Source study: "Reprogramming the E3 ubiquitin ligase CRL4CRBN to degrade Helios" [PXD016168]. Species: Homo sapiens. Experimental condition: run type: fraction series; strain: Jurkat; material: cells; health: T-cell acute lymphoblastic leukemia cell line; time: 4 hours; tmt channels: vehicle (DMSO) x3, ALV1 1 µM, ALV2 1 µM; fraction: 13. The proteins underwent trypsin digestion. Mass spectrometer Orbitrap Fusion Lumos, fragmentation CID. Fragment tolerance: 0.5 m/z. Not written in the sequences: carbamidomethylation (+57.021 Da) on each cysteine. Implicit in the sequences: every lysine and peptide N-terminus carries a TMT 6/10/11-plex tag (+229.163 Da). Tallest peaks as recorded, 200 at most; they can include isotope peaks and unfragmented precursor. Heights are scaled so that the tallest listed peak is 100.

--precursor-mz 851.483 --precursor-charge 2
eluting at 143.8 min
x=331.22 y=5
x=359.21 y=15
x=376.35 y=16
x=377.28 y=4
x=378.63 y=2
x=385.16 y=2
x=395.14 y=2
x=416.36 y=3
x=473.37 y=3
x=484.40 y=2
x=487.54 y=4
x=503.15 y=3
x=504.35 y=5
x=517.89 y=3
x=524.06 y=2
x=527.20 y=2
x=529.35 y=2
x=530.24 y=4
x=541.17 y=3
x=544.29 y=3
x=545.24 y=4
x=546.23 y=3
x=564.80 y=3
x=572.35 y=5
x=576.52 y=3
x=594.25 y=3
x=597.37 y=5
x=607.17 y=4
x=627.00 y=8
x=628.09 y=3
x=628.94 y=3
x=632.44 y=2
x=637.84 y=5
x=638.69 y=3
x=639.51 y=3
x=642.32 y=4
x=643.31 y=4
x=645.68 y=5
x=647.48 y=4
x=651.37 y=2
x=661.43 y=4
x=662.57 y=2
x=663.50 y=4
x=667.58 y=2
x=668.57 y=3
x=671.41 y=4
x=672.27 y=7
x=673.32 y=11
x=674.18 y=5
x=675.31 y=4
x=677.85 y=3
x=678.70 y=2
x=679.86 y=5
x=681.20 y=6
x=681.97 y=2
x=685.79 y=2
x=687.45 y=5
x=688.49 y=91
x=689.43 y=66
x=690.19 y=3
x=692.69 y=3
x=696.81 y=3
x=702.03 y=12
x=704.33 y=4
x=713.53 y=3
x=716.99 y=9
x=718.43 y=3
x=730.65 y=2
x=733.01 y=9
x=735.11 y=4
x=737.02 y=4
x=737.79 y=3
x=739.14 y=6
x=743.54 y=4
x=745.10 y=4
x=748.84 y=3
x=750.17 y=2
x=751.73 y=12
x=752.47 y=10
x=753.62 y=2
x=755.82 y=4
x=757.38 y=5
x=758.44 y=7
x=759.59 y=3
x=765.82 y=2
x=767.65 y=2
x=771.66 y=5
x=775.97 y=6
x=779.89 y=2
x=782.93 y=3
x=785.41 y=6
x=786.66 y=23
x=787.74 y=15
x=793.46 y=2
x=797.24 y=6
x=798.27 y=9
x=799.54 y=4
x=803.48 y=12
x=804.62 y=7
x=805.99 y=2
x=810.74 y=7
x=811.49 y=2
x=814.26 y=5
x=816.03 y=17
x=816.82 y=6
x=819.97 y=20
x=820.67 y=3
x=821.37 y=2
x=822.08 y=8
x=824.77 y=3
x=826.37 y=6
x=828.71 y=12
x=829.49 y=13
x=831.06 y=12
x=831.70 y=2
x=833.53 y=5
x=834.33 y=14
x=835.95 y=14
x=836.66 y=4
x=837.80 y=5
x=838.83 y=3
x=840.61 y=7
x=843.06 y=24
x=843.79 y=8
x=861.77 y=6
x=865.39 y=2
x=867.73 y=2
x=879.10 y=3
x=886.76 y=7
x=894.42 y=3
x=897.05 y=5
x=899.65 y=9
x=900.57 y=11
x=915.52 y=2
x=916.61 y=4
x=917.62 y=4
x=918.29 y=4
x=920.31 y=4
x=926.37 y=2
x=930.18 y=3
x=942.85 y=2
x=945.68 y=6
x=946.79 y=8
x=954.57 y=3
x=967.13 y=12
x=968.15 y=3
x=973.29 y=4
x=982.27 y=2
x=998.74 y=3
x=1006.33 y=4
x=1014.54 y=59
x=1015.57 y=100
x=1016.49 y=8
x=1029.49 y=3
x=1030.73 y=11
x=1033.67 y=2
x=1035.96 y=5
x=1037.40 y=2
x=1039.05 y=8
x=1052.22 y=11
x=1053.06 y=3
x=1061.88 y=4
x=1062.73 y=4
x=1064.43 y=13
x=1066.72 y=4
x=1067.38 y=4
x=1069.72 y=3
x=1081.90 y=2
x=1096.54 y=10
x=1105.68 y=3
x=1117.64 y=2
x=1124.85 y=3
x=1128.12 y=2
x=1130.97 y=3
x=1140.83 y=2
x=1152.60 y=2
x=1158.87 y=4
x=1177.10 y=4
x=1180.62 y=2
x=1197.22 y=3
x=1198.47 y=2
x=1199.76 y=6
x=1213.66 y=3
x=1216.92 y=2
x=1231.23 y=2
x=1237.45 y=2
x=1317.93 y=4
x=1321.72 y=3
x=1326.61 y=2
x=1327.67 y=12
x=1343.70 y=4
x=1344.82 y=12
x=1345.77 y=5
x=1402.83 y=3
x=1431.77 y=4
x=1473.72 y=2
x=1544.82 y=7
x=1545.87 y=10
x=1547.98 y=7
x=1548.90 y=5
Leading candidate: EWQLLDPSQK (prob. 99%)
Mods: only the fixed ones
Molecular formula: C72[13C]8H126N16[15N]2O22
Explained intensity: 22%
Bond coverage: 8 of 9
From protein: Zinc finger protein 84 (ZNF84, P51523)
Organism: Homo sapiens
Measured neutral mass: 1700.951 Da
Stretches of unproven order: P7-S8
Fragment matches:
y4 688.49
b6 1014.54
b4 786.66
y1 376.35
b4 13C 787.74
b1 359.21
y5 803.48
b3 673.32
b5 899.65
a4 758.44
y5 13C 804.62
b3 13C 674.18
a1 331.22
y2 504.35
y6 916.61
b2 545.24
y1 13C 377.28
b8-H2O 1180.62